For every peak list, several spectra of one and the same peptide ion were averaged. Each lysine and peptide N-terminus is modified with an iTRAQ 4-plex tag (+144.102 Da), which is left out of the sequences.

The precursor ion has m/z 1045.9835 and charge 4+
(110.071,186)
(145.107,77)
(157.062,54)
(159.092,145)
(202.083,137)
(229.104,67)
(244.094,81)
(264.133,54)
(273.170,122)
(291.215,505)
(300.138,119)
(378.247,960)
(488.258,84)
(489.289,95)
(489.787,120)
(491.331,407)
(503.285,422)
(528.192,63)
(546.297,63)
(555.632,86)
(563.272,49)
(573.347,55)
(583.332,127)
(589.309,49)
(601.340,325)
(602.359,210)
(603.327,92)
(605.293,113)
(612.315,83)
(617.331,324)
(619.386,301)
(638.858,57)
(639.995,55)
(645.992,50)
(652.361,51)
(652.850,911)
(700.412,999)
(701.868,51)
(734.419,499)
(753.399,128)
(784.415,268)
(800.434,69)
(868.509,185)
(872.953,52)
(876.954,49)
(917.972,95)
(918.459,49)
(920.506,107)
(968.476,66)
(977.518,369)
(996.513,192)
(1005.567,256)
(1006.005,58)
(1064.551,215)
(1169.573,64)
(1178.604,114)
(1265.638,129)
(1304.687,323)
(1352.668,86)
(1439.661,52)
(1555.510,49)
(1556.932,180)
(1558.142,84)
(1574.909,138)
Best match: QQSLVPAHPMAPPS[Phospho]PSTTSSNNNSSSSSNSGWDQLSK (75%); or something else (25%)
What each peak is: 700.412 -> b5, 378.247 -> y2, 652.850 -> b11 2+, 291.215 -> y1, 734.419 -> y5, 503.285 -> b8 2+, 491.331 -> y3, 977.518 -> y7, 601.340 -> b4, 617.331 -> b10 2+, 1304.687 -> b11, 619.386 -> y4, 784.415 -> b14-H3PO4 2+, 1005.567 -> b8, 1064.551 -> y8, 602.359 -> y4-NH3, 110.071 -> H immonium, 868.509 -> b7, 159.092 -> W immonium, 202.083 -> internal SN, 1265.638 -> y10, 583.332 -> b4-H2O, 273.170 -> b1, 300.138 -> internal PMA, 1178.604 -> y9, 605.293 -> internal PAHPMA, 920.506 -> y6, 1352.668 -> y11, 488.258 -> b3, 244.094 -> internal DQ, 145.107 -> tag ion, 229.104 -> internal PM, 573.347 -> a4, 1439.661 -> y12

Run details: The sample is from Mus musculus. Spectra were acquired by HCD fragmentation.